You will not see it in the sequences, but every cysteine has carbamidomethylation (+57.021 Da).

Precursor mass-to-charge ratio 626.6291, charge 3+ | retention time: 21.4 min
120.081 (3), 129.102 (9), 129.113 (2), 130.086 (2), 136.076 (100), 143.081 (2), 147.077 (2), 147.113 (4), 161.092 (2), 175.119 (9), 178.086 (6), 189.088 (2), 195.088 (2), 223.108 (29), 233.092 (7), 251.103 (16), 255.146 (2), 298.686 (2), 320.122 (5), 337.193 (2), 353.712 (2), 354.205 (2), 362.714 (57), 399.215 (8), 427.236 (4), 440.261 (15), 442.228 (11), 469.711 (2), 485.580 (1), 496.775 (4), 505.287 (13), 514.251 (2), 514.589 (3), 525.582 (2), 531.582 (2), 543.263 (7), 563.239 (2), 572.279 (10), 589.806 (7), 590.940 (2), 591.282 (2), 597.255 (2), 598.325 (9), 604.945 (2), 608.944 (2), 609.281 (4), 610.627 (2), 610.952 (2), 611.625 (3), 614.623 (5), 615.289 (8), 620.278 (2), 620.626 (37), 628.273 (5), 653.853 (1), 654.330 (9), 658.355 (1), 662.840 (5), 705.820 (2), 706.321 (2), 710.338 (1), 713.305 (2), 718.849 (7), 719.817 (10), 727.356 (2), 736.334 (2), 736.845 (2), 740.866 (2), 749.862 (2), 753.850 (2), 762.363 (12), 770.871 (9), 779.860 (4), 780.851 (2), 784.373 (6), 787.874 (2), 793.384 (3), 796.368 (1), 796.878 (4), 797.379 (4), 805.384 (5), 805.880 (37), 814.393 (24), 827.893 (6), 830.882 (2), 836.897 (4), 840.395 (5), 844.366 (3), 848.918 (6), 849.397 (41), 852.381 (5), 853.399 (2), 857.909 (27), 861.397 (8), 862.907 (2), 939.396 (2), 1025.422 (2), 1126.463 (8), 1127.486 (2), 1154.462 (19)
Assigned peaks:
mz,ion
175.119,y1
440.261,y4
298.686,y5(2+)
362.714,y6(2+)
427.236,y7(2+)
505.287,y8(2+)
598.325,y10(2+)
662.840,y11(2+)
727.356,y12(2+)
770.871,y13(2+)
514.251,y13(3+)
814.393,y14(2+)
543.263,y14(3+)
857.909,y15(2+)
572.279,y15(3+)
251.103,b2
1025.422,b9
1154.462,b10
719.817,b12(2+)
852.381,b15(2+)
255.146,y2-NH3
354.205,y6-NH3(2+)
496.775,y8-NH3(2+)
589.806,y10-NH3(2+)
654.330,y11-NH3(2+)
718.849,y12-NH3(2+)
762.363,y13-NH3(2+)
805.384,y14-H2O(2+)
805.880,y14-NH3(2+)
849.397,y15-NH3(2+)
233.092,b2-H2O
320.122,b3-H2O
223.108,a2
1126.463,a10
620.626,parent-H2O(3+)
129.113,imm. R
136.076,imm. Y
514.589,y13(3+) 13C
Suggested sequence: YSSSEEGEREQRPAPR
Reliability: confident
Error: -0.5 ppm | Share of listed intensity explained: 75% | Bond coverage: 12 of 15 | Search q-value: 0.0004 | Peptide ends: one end was not made by the enzyme

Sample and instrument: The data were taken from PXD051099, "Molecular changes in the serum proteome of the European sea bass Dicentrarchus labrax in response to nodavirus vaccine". The sample was sourced from Dicentrarchus labrax. Digestion: trypsin. Instrument for these spectra: Orbitrap Exploris 480.